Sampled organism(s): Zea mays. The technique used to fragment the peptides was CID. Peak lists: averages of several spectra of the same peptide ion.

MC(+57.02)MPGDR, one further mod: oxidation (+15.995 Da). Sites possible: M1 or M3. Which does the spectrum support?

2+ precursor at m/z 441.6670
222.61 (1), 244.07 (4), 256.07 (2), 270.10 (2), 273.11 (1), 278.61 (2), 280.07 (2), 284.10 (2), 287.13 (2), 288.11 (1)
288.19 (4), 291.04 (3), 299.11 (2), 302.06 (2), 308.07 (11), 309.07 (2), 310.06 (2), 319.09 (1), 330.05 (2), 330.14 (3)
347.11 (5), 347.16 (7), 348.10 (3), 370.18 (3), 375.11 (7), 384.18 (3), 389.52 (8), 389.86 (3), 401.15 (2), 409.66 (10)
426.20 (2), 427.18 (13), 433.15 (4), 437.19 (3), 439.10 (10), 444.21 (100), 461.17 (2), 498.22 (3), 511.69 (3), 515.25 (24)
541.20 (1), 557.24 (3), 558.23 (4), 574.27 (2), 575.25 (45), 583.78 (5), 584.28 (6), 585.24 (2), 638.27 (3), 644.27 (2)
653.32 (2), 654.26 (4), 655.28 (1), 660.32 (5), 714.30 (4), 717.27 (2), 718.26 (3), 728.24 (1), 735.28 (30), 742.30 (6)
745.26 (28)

What is seen for b2 at 308.07, y5 at 575.25 and y6 at 735.28 fits M1 and does not fit M3. Modification site M1, peptide M(+15.99)C(+57.02)MPGDR.

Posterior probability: 0.99
Explained peaks: y3 347.16; y4 444.21; y4++ 222.61; y5 575.25; y6 735.28; b2 308.07; b3 439.10; y2-NH3 273.11; y3-NH3 330.14; y4-H2O 426.20; y4-NH3 427.18; y5-H2O 557.24; y5-NH3 558.23; y6-H2O 717.27; y6-NH3 718.26; b2-CH4SO 244.07; b3-CH4SO 375.11; a2 280.07; precursor-CH4SO++ 409.66; precursor-NH3++ 433.15; int. PGD 270.10; b2 isotope 309.07